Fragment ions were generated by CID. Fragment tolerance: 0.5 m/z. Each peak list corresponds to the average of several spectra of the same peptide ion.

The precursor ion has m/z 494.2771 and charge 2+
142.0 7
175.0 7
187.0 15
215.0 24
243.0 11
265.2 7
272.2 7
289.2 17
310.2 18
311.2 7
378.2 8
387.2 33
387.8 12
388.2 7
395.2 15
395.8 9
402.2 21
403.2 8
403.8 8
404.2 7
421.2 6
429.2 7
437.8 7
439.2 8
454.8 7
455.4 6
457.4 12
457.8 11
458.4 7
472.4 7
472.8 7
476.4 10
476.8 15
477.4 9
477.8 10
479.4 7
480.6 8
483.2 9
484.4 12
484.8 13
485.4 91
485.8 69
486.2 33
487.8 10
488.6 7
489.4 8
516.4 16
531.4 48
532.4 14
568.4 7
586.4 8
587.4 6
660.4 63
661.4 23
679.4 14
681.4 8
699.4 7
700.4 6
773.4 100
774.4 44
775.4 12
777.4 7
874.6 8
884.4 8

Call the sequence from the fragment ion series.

At charge 2+, a precursor m/z of 494.2771 gives a neutral mass of 986.540 Da.

y series, C-terminal end first, starting from the mass of water plus a proton (19.018):
y1 175.0: +156.0 = R
y2 289.2: +114.2 = N
y3 402.2: +113.0 = L/I
y4 531.4: +129.2 = E
y5 660.4: +129.0 = E
y6 773.4: +113.0 = L/I
y7 874.6: +101.2 = T
Gap from the last y ion to MH+: 112.9 = L/I

Stepping through the b ions from the N-terminus, beginning from a proton (1.007):
b2 215.0: +214.0 = a gap that may be D + V, or L/I + T (this step gives no order)
b4 457.4: +242.4 = a gap that may be E + L/I, or K/Q + N (this step gives no order)
b5 586.4: +129.0 = E
b6 699.4: +113.0 = L/I
Subtracting water and the last b ion from MH+: 270.1 = a gap that may be N + R (this step gives no order)

Matched to LTLEELNR, 986.540 Da calc. These steps cannot tell L from I.

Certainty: 0.99
Ions assigned: y6 at 773.4, p-H2O^2 at 485.4, y5 at 660.4, y4 at 531.4, y6 M+1 at 774.4, y6^2 at 387.2, b2 at 215.0, y5 M+1 at 661.4, y3 at 402.2, b3-H2O at 310.2, y2 at 289.2, a2 at 187.0, y4 M+1 at 532.4, b4 at 457.4, b5 at 586.4, b4-H2O at 439.2, y7 at 874.6, y3 M+1 at 403.2, b6-H2O at 681.4, y2-NH3 at 272.2, b6 at 699.4, y1 at 175.0, b5-H2O at 568.4, y7^2 at 437.8